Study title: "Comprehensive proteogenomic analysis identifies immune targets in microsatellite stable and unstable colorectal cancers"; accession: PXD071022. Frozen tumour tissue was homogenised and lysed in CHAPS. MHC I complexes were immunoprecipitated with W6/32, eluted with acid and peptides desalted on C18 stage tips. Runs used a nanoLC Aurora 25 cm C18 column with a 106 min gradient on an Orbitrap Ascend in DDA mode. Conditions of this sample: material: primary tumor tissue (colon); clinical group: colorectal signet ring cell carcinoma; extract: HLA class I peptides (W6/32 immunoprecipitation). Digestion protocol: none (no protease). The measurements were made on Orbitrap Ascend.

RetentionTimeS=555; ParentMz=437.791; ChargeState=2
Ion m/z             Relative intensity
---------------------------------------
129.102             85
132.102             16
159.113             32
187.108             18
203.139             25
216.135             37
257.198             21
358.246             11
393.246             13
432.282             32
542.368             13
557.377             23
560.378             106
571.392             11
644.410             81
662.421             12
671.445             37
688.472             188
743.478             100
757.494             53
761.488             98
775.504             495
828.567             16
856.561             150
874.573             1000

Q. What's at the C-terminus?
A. L/I, leucine or isoleucine.

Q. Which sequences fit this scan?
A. VSKKKTAL
Est. probability: 99%
Next best: none in contention

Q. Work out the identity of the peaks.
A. 874.57 is precursor+ | 775.50 is y7+ | 688.47 is y6+ | 560.38 is y5+ | 743.48 is b7+ | 757.49 is y7-H2O+ | 216.14 is internal-SK | 671.45 is y6-NH3+ | 159.11 is a2+ | 432.28 is y4+ | 203.14 is y2+ | 257.20 is internal-KK | 187.11 is b2+ | 132.10 is y1+ | 542.37 is y5-H2O+ | 571.39 is b5+ | 358.25 is internal-KKT

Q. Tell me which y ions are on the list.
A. y1, y2, y4, y5, y6 and y7.

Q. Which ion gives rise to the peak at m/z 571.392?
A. m/z 571.392 is identified as b5+, representing the first 5 residues (VSKKK), charge 1+.